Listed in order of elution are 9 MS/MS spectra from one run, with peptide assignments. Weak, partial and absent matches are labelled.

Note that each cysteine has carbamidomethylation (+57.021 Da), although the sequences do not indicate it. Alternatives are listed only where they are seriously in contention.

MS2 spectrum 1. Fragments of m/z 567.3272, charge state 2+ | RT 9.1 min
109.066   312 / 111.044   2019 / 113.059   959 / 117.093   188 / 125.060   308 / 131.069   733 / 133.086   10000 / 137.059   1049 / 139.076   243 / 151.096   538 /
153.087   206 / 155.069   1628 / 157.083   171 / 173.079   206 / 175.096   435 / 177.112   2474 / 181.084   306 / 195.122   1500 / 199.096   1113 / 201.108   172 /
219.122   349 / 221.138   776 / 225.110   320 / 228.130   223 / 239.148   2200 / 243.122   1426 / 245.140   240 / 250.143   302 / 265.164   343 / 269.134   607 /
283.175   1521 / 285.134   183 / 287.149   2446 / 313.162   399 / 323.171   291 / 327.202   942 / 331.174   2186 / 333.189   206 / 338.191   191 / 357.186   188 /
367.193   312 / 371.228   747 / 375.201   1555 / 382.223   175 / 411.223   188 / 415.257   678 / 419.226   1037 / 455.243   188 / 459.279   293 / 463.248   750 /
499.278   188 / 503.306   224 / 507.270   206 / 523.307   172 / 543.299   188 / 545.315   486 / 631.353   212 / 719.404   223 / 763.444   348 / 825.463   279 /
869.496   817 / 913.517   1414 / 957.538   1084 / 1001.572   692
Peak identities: no assignments
Proposed sequence: no confident match
Neutral mass: 1132.640 Da

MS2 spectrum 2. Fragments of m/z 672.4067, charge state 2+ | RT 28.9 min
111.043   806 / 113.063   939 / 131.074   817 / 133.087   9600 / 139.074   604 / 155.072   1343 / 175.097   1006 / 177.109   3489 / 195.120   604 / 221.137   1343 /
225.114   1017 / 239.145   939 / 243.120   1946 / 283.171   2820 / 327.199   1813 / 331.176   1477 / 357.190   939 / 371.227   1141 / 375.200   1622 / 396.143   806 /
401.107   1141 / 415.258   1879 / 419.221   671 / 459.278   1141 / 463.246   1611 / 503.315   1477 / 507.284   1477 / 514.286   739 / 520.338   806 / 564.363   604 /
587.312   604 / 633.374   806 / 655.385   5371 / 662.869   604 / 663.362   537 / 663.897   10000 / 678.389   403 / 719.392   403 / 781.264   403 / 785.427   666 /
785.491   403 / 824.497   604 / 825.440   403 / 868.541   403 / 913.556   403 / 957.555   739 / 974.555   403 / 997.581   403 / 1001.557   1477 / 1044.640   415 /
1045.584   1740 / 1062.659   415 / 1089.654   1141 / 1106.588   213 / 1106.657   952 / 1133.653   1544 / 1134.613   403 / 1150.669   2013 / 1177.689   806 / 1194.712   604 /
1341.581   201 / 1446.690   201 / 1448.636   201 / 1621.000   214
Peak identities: no assignments
Proposed sequence: unidentified
Neutral mass: 1342.799 Da

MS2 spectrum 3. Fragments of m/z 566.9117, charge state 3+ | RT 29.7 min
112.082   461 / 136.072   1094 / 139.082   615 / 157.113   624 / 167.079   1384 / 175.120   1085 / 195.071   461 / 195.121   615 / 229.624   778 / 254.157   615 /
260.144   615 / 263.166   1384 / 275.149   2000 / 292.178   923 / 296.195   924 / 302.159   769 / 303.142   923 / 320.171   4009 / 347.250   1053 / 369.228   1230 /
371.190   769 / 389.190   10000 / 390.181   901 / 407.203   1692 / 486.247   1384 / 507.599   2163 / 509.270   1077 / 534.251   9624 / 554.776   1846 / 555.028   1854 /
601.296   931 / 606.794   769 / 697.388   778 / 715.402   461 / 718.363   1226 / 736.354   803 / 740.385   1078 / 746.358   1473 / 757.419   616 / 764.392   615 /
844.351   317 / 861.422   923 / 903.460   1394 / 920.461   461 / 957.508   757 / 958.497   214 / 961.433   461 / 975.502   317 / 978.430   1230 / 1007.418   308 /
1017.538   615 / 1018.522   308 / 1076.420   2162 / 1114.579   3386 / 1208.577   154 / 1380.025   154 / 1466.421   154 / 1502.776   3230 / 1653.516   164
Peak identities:
mz,ion
175.120,y1 +R
263.166,y4(2+) +PPR
606.794,y9(2+)
320.171,b2 +RY
844.351,b6
1007.418,b7 +Y
757.419,y6-H3PO4
920.461,y7-H3PO4
1017.538,y8-H3PO4
509.270,y8-H3PO4(2+)
1114.579,y9-H3PO4
302.159,b2-H2O
303.142,b2-NH3
389.190,b3-H3PO4
486.247,b4-H3PO4
746.358,b6-H3PO4
1076.420,b8-H3PO4
292.178,a2
534.251,precursor-H3PO4(3+)
Proposed sequence: RYS[Phospho]PPYYS[Phospho]PPRR [0.98]
Error: +0.9 ppm
Neutral mass: 1697.713 Da

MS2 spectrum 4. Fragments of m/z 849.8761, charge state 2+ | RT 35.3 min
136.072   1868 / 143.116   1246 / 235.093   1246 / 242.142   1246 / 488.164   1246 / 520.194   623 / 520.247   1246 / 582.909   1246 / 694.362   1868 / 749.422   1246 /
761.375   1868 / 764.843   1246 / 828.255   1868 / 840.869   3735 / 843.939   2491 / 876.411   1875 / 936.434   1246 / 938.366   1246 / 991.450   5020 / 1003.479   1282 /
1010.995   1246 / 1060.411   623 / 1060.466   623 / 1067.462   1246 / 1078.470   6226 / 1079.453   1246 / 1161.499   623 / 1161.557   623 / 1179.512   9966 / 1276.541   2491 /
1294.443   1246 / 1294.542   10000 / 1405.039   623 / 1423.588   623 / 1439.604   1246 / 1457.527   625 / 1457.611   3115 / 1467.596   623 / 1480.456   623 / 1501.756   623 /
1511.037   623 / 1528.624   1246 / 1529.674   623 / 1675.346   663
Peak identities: no assignments
Proposed sequence: no peptide assigned
Neutral mass: 1697.738 Da

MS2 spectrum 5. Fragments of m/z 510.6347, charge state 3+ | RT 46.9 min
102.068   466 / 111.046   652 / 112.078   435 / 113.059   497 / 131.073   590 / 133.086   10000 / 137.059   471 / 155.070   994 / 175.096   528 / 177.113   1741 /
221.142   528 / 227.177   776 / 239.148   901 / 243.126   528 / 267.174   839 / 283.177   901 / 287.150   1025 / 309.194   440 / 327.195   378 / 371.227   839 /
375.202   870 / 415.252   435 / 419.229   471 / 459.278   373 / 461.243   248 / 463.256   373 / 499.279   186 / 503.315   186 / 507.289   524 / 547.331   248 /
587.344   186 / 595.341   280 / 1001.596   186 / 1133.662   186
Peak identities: no assignments
Proposed sequence: none found
Neutral mass: 1528.882 Da

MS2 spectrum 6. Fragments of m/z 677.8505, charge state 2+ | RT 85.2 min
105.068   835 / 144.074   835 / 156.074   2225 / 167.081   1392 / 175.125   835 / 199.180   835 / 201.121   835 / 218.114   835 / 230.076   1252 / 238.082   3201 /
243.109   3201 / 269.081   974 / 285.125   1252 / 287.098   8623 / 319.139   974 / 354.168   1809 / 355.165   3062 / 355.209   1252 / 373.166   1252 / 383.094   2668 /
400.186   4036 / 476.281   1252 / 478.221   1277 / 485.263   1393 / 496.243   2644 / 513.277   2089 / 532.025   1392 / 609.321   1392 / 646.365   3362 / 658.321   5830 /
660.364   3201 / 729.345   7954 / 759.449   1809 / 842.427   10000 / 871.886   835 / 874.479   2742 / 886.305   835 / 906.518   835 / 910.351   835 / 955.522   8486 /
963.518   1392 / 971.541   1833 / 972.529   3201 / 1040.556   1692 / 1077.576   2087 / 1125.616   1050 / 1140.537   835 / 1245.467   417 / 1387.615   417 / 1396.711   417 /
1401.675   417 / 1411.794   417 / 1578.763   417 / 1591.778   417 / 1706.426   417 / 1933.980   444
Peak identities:
mz,ion
658.321,y5
729.345,y6 +A
842.427,y7 +L
1040.556,y9 +VV
513.277,b5
496.243,b5-NH3
609.321,b6-NH3
485.263,a5
Proposed sequence: DQAVVLATTKT[Phospho]K [0.65] / DQAVVLATT[Phospho]KTK [0.05] / something else [0.30]
The peaks do not settle the modification site.
Neutral mass: 1353.686 Da

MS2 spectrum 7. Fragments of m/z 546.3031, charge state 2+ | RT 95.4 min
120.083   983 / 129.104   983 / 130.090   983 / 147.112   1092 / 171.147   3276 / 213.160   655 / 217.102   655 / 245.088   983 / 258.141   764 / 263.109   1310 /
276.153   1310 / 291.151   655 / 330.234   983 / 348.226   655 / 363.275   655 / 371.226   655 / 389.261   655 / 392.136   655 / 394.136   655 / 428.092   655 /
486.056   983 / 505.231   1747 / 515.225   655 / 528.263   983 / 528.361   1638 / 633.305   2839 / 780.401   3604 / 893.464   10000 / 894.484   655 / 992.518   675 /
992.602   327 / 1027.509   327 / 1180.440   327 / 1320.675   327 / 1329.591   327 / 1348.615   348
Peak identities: no assignments
Proposed sequence: unassigned
Neutral mass: 1090.592 Da

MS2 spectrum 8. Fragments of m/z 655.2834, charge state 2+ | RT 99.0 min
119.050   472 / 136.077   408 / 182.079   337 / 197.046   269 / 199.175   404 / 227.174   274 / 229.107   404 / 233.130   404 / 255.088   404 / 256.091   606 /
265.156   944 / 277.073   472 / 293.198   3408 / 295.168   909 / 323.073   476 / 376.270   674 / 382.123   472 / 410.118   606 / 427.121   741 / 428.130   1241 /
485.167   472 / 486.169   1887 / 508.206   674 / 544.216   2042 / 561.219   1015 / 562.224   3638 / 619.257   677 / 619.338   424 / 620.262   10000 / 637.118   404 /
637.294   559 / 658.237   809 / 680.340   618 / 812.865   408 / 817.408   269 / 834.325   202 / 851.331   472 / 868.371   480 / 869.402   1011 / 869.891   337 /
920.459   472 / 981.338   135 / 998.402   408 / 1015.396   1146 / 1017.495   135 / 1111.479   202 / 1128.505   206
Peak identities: no assignments
Proposed sequence: unassigned
Neutral mass: 1308.552 Da

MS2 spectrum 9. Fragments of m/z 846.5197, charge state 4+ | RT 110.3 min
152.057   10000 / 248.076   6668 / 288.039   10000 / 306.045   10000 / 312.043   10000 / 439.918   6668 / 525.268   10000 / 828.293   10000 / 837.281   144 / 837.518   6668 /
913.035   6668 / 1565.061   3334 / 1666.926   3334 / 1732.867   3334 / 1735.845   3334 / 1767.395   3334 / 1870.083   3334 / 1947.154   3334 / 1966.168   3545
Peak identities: no assignments
Proposed sequence: unidentified
Neutral mass: 3382.050 Da

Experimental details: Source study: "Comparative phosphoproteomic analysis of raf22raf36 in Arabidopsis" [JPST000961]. Species sampled: Arabidopsis thaliana. The enzyme used for digestion was trypsin. Acquired on TripleTOF 5600.